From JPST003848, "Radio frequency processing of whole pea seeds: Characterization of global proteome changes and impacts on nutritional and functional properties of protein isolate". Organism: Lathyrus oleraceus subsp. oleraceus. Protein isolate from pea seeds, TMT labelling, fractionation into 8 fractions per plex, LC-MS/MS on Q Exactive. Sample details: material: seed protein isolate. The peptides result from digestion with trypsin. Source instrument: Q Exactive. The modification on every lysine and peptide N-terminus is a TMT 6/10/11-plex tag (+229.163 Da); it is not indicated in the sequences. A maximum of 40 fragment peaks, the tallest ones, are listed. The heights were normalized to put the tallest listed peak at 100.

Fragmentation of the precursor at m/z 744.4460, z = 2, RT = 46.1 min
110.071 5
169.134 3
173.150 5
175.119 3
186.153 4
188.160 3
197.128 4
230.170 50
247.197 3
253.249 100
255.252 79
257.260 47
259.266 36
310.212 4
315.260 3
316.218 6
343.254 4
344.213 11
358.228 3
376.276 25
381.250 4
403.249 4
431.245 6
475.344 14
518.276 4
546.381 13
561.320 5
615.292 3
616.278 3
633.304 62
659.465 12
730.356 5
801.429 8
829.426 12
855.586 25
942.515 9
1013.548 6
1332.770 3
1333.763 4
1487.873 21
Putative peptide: NSSDPVLAVK (prob. 99%)
Elemental formula: C60[13C]8H116N14[15N]2O20
Bonds covered: 9 of 9
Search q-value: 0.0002
Order not fixed by the main ion series: none
Assigned peaks: whole tag at 230.170 | internal PVL at 310.212 | a1 at 316.218 | b1 at 344.213 | y1 at 376.276 | internal PVLA at 381.250 | a2 at 403.249 | b2 at 431.245 | y2 at 475.344 | b3 at 518.276 | y3 at 546.381 | b4-H2O at 615.292 | b4-NH3 at 616.278 | b4 at 633.304 | y4 at 659.465 | b5 at 730.356 | a6 at 801.429 | b6 at 829.426 | y6 at 855.586 | b7 at 942.515 | b8 at 1013.548 | precursor at 1487.873